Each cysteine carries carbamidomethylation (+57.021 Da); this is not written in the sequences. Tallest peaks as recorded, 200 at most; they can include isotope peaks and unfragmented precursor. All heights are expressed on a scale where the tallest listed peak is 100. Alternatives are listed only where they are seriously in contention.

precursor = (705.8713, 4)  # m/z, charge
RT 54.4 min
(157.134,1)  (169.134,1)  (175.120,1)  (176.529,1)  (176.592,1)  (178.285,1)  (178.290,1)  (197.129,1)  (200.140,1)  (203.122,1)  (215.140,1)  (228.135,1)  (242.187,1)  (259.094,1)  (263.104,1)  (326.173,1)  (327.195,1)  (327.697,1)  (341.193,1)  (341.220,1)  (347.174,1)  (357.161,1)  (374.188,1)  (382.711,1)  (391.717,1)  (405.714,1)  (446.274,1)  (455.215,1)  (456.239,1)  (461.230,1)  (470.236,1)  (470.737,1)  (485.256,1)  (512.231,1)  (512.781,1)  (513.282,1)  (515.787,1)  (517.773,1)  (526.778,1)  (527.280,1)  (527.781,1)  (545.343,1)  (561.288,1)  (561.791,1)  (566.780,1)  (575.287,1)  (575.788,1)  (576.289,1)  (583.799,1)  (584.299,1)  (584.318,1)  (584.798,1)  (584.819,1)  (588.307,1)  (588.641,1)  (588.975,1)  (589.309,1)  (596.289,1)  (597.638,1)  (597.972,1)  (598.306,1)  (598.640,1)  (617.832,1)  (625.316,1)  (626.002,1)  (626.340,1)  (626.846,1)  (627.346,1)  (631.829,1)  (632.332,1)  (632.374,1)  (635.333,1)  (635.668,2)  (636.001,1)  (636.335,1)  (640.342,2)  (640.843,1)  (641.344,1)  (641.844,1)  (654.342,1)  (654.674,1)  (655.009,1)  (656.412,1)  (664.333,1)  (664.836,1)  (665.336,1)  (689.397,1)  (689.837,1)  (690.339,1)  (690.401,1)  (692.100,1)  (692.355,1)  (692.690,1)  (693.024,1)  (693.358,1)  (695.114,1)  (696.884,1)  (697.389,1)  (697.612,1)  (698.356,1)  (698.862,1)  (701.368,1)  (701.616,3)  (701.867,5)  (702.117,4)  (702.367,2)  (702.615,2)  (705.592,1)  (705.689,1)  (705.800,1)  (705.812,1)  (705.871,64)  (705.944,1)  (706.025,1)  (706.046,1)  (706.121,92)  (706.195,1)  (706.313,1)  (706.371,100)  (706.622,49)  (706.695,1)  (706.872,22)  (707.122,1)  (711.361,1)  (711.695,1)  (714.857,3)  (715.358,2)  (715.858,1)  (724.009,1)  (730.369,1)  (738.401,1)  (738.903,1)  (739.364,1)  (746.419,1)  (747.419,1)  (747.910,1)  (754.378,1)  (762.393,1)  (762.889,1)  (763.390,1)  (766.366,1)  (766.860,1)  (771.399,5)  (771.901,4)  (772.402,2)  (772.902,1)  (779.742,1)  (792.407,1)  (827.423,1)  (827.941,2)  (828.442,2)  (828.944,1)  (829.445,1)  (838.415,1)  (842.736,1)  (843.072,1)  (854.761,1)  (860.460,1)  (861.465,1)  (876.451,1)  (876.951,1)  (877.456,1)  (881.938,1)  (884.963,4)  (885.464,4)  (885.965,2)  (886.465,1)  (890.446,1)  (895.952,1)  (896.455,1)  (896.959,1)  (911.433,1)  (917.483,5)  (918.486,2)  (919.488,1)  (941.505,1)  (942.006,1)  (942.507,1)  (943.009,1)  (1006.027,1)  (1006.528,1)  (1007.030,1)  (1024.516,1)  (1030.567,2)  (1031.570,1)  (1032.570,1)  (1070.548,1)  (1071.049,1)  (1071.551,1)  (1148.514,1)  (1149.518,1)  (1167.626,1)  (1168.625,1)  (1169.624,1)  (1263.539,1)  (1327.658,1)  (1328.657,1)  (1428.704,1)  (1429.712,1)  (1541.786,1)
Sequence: unknown
Neutral mass: 2819.456 Da

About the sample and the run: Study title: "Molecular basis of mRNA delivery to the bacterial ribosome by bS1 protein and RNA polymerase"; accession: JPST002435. Organism(s): Escherichia coli. Experimental condition: fraction: peptide SEC fraction 7. The enzyme used for digestion was trypsin. Mass spectrometer Orbitrap Fusion Lumos, fragmentation HCD.